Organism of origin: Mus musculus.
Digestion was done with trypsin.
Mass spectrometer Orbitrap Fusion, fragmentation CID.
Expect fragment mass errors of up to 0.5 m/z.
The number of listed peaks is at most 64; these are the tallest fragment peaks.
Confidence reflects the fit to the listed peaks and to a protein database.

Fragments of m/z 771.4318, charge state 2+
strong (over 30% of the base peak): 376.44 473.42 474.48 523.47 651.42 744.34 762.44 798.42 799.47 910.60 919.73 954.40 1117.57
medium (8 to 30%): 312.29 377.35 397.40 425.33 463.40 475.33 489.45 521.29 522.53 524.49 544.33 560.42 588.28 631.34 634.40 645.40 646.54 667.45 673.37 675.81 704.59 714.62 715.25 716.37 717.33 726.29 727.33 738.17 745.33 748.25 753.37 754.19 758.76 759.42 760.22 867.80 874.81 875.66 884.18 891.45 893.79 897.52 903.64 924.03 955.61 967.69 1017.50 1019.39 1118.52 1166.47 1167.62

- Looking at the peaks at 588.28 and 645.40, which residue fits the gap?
  For a gap of 57.12, the match is glycine (G), with residue mass 57.02.

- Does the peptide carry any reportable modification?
  Yes, the peptide has a TMT 6/10/11-plex tag on K11.

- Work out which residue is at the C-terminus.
  Lysine (K).

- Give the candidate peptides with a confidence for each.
  LPDVYGVFQFK(tmt)
Confidence: 0.99
Competing matches: nothing close

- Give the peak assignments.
  798.42 = y4+, 954.40 = y6+, 762.44 = precursor-H2O++, 376.44 = y1+, 523.47 = y2+, 1117.57 = y7+, 744.34 = b7+, 651.42 = y3+, 799.47 = y4+ iso1, 897.52 = y5+, 588.28 = b5+, 1118.52 = y7+ iso1, 745.33 = b7+ iso1, 891.45 = b8+, 425.33 = b4+, 524.49 = y2+ iso1, 1166.47 = b10+, 645.40 = b6+, 726.29 = b7-H2O+, 377.35 = y1+ iso1, 1167.62 = b10+ iso1

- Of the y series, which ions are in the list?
  y1, y2, y3, y4, y5, y6 and y7.

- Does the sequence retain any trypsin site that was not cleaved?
  No.

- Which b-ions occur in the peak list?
  b4, b5, b6, b7, b8 and b10.

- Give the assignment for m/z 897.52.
  m/z 897.52 represents y5+, namely the last 5 residues (VFQFK), charge 1+.